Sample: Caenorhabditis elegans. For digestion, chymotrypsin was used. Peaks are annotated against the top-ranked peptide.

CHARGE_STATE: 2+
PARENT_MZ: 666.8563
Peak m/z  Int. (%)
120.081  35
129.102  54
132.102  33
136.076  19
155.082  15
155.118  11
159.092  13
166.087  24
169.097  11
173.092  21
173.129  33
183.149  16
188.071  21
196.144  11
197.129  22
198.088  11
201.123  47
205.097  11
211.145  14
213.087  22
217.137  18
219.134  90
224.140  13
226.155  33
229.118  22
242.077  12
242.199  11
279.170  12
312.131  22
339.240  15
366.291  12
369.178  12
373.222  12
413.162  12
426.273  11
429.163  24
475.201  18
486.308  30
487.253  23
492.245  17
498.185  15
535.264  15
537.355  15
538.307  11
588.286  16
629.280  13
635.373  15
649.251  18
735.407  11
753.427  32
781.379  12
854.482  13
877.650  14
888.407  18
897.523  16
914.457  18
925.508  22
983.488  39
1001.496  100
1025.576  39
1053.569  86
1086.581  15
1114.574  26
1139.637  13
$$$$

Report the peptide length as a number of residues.
Its length is 12 residues.

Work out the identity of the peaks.
132.102 is y1; 219.134 is y2; 211.145 is b2; 339.240 is b3; 486.308 is b4; 914.457 is b8; 1001.496 is b9; 1114.574 is b10; 201.123 is y2-18; 983.488 is b9-18; 492.245 is b9-18^2; 183.149 is a2; 1086.581 is a10; 373.222 is int PKF; 429.163 is int PSED; 629.280 is int PSEDSI; 120.081 is immonium F

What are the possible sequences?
{"LPKFPSEDSISL": "confident, 99%"}

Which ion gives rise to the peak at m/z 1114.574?
Peak at m/z 1114.574, assigned b10: the first 10 residues (LPKFPSEDSI), charge 1+.

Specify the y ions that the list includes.
y1 and y2.

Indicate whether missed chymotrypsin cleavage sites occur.
None present.